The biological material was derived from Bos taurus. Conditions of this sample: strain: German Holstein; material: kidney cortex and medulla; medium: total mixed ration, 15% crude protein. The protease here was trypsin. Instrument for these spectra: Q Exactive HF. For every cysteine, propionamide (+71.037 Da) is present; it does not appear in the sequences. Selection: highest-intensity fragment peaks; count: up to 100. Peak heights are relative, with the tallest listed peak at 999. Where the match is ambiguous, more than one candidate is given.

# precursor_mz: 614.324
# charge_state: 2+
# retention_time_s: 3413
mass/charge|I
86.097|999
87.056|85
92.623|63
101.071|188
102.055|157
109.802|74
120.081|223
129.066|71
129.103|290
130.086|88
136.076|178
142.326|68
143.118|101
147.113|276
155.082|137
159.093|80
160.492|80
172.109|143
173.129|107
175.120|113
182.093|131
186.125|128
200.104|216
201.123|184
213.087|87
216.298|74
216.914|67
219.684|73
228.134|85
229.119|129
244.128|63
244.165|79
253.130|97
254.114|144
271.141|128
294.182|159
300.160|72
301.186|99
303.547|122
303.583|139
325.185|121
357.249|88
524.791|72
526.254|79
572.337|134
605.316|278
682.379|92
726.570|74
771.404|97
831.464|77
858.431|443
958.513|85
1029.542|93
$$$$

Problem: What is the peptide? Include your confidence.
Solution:
* QAAVSSLNYFK [confident, 99%]

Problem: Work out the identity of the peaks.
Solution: L/I immonium (86.097), N immonium (87.056), a1 (101.071), F immonium (120.081), y1-H2O (129.103), y1-NH3 (130.086), Y immonium (136.076), y1 (147.113), a2 (172.109), internal SL-CO (173.129), b2-H2O (182.093), b2 (200.104), internal SL (201.123), internal LN (228.134), b3-H2O (253.130), b3-NH3 (254.114), b3 (271.141), y2 (294.182), precursor-H2O++ (605.316), b8 (771.404), y7 (858.431)

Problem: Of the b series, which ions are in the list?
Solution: b2, b3 and b8.

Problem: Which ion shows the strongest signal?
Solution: That peak, m/z 86.097, is L/I immonium: the immonium ion of leucine or isoleucine.

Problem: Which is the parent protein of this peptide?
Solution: Aminopeptidase N (ANPEP, P79098), residues 695 to 705.